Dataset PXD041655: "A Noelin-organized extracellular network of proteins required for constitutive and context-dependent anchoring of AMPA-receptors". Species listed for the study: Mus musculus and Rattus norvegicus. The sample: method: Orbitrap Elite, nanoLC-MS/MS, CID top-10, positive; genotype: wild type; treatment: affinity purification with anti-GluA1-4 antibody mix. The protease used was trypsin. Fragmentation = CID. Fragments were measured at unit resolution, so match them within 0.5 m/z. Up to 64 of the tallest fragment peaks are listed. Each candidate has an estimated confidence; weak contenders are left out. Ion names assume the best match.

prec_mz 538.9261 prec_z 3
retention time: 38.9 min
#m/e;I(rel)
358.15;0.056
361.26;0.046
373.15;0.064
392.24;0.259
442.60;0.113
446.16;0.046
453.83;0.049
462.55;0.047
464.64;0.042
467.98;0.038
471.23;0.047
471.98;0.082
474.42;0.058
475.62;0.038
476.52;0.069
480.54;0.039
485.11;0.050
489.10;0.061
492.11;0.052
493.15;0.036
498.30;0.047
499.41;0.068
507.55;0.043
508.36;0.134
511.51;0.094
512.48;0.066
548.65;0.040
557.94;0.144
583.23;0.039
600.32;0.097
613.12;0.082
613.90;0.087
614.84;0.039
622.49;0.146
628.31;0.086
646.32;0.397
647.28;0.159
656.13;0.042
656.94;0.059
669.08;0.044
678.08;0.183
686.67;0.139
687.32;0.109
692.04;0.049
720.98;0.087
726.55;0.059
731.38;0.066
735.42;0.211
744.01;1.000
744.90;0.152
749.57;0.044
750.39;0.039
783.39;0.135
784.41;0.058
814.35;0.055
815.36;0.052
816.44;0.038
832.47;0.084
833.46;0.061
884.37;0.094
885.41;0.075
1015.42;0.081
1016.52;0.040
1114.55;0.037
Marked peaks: 744.01 [y12 2+], 646.32 [y5], 392.24 [y6 2+], 647.28 [y5 isotope], 622.49 [y10 2+], 557.94 [y9 2+], 686.67 [y11 2+], 783.39 [y6], 508.36 [y8 2+], 442.60 [y7 2+], 600.32 [b5], 884.37 [y7], 720.98 [b12 2+], 832.47 [b7], 1015.42 [y8], 731.38 [b6], 474.42 [y3], 784.41 [y6 isotope], 814.35 [b7-H2O], 361.26 [y2], 1016.52 [y8 isotope], 583.23 [b5-NH3], 1114.55 [y9]
Peptide matches: {"KNEEVMTHS[Formyl]GLWR": 0.85}
Modifications: formylation on S9; Chemical formula: C69H107N21O22S; Calculated monoisotopic mass: 1613.7620 Da; Mass error: -3.4 ppm; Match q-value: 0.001; Measured neutral mass: 1613.756 Da; Residues the ladder does not order: S9-G10